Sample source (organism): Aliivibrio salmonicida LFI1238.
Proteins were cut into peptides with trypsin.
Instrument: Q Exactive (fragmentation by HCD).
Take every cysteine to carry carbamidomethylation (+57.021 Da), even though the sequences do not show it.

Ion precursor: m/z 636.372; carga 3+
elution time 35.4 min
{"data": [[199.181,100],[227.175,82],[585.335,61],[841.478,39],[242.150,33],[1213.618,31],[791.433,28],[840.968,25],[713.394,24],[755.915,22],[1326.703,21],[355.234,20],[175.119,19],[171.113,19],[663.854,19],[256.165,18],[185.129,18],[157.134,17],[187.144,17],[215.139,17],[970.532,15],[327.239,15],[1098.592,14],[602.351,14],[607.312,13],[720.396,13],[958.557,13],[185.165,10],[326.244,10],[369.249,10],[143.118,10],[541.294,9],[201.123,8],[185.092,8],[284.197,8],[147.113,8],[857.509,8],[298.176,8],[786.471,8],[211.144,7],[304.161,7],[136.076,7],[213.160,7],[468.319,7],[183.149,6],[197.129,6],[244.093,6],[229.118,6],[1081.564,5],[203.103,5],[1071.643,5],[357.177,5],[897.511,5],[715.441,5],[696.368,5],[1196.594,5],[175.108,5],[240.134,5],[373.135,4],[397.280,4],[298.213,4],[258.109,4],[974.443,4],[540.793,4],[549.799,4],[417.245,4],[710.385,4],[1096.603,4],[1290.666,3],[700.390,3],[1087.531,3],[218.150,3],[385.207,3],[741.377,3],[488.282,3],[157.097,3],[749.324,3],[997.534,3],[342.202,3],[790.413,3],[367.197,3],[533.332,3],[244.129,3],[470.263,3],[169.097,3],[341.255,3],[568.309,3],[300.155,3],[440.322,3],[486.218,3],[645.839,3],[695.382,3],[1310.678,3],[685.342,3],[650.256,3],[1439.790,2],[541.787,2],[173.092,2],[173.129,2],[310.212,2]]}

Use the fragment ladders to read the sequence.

Precursor record: m/z 636.372 | charge 3+ | neutral mass 1906.094 Da.

Reading the y ions from the C-terminus, with water plus a proton (19.018) as the start:
y1 175.119: +156.101 = R
y2 304.161: +129.042 = E
y3 417.245: +113.084 = L/I
y4 488.282: +71.037 = A
y5 585.335: +97.053 = P
y6 713.394: +128.059 = Q
y8 970.532: +257.138 = possibly E + K, or R + T
y9 1098.592: +128.060 = Q
y10 1213.618: +115.026 = D
y11 1326.703: +113.085 = L/I
y12 1439.790: +113.087 = L/I
From the end of the y ladder to the whole peptide (MH+): 467.31 = an open gap

The b ions, taken from the N-terminus, build up from a proton (1.007):
b2 227.175: +226.168 = a mass that would fit L/I + L/I
b3 326.244: +99.069 = V
b4 397.280: +71.036 = A
b5 468.319: +71.039 = A

Putting the steps together: <226.168>VAALLDQ<257.138>QPALER. This is not a full sequence. Leu and Ile weigh the same, so both are written L.

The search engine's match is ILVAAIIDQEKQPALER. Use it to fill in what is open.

226.168 = IL (calculated 226.168)
257.138 = EK (calculated 257.138)
The whole peptide comes to 1906.089 Da, against 1906.094 measured.

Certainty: firm
Interpreted peaks: y1 = 175.12 | y2 = 304.16 | y3 = 417.25 | y4 = 488.28 | y5 = 585.34 | y6 = 713.39 | y8 = 970.53 | y9 = 1098.59 | y9++ = 549.80 | y10 = 1213.62 | y10++ = 607.31 | y11 = 1326.70 | y11++ = 663.85 | y12 = 1439.79 | y12++ = 720.40 | y13++ = 755.92 | y14++ = 791.43 | y15++ = 840.97 | y16++ = 897.51 | b2 = 227.18 | b3 = 326.24 | b4 = 397.28 | b5 = 468.32 | y5-NH3 = 568.31 | y6-H2O = 695.38 | y6-NH3 = 696.37 | y9-NH3 = 1081.56 | y9-H2O++ = 540.79 | y10-NH3 = 1196.59 | a2 = 199.18 | a5 = 440.32 | VA-CO internal = 143.12 | AI-CO internal = 157.13 | PA internal = 169.10 | VA internal = 171.11 | AI internal = 185.13 | LV-CO internal = 185.17 | ID-CO internal = 201.12 | LV internal = 213.16 | ID internal = 229.12 | VAA internal = 242.15 | DQ internal = 244.09 | AAI internal = 256.17 | QE internal = 258.11 | LVA internal = 284.20 | AII internal = 298.21 | IID internal = 342.20 | LVAA internal = 355.23 | IDQ internal = 357.18 | AAII internal = 369.25 | DQE internal = 373.14 | IIDQ internal = 470.26 | IDQE internal = 486.22